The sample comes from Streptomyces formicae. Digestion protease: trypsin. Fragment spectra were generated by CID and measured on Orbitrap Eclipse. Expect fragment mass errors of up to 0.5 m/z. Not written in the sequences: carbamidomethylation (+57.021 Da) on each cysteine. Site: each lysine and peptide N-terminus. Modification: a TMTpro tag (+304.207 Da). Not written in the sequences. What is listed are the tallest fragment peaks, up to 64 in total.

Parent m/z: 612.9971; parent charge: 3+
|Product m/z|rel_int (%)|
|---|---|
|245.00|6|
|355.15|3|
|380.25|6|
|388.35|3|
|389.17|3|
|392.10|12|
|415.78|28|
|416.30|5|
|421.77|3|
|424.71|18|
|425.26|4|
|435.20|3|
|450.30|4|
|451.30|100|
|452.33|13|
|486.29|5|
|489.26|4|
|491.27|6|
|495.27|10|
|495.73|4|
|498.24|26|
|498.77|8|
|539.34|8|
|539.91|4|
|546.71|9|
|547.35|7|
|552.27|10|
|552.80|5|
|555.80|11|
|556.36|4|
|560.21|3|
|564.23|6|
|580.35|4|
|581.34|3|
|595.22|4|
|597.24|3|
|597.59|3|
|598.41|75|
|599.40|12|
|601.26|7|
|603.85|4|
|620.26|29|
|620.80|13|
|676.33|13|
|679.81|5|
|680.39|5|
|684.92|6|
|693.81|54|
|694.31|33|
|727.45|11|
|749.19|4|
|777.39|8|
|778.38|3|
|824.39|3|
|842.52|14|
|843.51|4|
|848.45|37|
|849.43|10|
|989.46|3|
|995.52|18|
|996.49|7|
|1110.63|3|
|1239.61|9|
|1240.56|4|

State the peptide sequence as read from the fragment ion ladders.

Given a precursor m/z of 612.9971 and a charge of 3+, the neutral mass equals 1835.969 Da.

Take water plus a proton (19.018) as the start and read the y series from the C-terminus:
y1 451.30: +432.28 = K(+304.21)
y2 598.41: +147.11 = F
y3 727.45: +129.04 = E
y4 842.52: +115.07 = D
y5 989.46: +146.94 = F
MH+ minus the last y ion: 847.52 = a gap, left open

The b series goes from the N-terminus, and its starting value is a proton (1.007):
b1 491.27: +490.26 = W with the terminal +304.21
b3 676.33: +185.06 = a mass that would fit A + N, or G + Q
b4 777.39: +101.06 = T
b5 848.45: +71.06 = A
b6 995.52: +147.07 = F
b7 1110.63: +115.11 = D
b8 1239.61: +128.98 = E
Beyond the last b ion, up to the whole peptide (MH+, less water): 579.36 = a mass that would fit F + K(+304.21), or K(+304.21) + M(+15.99)

Sequence with mass gaps: W[185.06 Da]TAFDEFK.

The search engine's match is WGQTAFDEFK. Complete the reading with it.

GQ accounts for the 185.06 gap (calc. 185.080).
Calculated mass 1835.970 Da; observed 1835.969 Da.

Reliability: 99%
Peaks accounted for:
451.30  y1
598.41  y2
693.81  b9^2
848.45  b5
620.26  b8^2
415.78  b5-18^2
498.24  b6^2
995.52  b6
424.71  b5^2
842.52  y4
452.33  y1 isotope
676.33  b3
599.40  y2 isotope
555.80  b7^2
727.45  y3
849.43  b5 isotope
495.27  y5^2
1239.61  b8
546.71  b7-18^2
777.39  b4
996.49  b6 isotope
684.92  b9-18^2
491.27  b1
486.29  y5-18^2
843.51  y4 isotope
1240.56  b8 isotope
580.35  y2-18
489.26  b6-18^2
1110.63  b7
421.77  y4^2
824.39  y4-18
989.46  y5
778.38  b4 isotope